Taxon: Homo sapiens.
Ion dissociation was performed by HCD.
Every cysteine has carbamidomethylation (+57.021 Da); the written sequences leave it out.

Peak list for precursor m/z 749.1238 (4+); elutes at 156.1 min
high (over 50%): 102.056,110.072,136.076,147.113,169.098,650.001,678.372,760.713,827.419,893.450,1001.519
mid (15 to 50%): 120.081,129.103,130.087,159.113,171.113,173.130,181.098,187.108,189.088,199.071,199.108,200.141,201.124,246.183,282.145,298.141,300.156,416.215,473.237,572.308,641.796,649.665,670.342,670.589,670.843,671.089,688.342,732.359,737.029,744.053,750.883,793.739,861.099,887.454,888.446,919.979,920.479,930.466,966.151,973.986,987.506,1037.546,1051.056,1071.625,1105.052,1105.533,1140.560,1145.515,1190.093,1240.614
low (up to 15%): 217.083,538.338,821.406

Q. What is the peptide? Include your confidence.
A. VSEPTTVAFDVRPGGVVHSFSHN(deam)VGPGDK
Confidence: firm

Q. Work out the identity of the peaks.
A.
- E immonium, 102.06
- H immonium, 110.07
- F immonium, 120.08
- y1-18, 129.10
- y1-17, 130.09
- y1, 147.11
- a2, 159.11
- b2-18, 169.10
- internal-VA, 171.11
- internal-TV-28, 173.13
- internal-PT-18, 181.10
- b2, 187.11
- internal-SE-28, 189.09
- internal-SE-18, 199.07
- internal-PT, 199.11
- internal-TV, 201.12
- internal-SE, 217.08
- internal-PTT-18, 282.15
- b3-18, 298.14
- internal-PTT, 300.16
- y4, 416.22
- y5, 473.24
- y6, 572.31
- y12^2, 641.80
- y19^3, 649.67
- y19^3 iso1, 650.00
- y26^4, 670.34
- y26^4 iso1, 670.59
- y26^4 iso2, 670.84
- y26^4 iso3, 671.09
- y14-17^2, 732.36
- y21^3, 737.03
- y22^3, 760.71
- y23^3, 793.74
- y24^3, 827.42
- y25^3, 861.10
- y26^3, 893.45
- y19^2, 973.99
- y21^2, 1105.05
- y22^2, 1140.56
- y11, 1145.52
- y23^2, 1190.09
- y24^2, 1240.61